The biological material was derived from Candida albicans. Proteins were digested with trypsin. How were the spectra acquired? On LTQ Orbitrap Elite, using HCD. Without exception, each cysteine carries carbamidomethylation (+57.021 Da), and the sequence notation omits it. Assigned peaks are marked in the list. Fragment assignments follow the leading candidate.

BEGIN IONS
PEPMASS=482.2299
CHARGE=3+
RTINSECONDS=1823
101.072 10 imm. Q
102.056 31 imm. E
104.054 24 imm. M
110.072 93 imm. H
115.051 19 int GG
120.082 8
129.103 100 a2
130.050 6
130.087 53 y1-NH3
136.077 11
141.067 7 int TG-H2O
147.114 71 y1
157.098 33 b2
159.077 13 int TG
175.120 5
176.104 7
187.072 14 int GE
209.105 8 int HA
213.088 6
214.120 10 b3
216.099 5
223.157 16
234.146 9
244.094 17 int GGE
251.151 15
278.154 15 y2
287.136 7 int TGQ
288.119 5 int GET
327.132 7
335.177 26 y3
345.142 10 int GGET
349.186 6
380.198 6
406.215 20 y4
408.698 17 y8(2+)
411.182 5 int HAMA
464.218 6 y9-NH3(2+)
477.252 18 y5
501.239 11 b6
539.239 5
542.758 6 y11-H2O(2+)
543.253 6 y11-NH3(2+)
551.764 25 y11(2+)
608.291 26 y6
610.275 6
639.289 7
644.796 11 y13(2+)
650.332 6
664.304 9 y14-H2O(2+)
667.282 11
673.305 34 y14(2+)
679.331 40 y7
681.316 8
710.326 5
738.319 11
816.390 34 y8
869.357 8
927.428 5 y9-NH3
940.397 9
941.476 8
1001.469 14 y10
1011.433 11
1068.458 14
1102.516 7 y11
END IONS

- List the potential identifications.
  VGGETGQHAMAAGMK (0.99)

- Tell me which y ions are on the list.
  y1, y2, y3, y4, y5, y6, y7, y8, y10, y11, y13 and y14.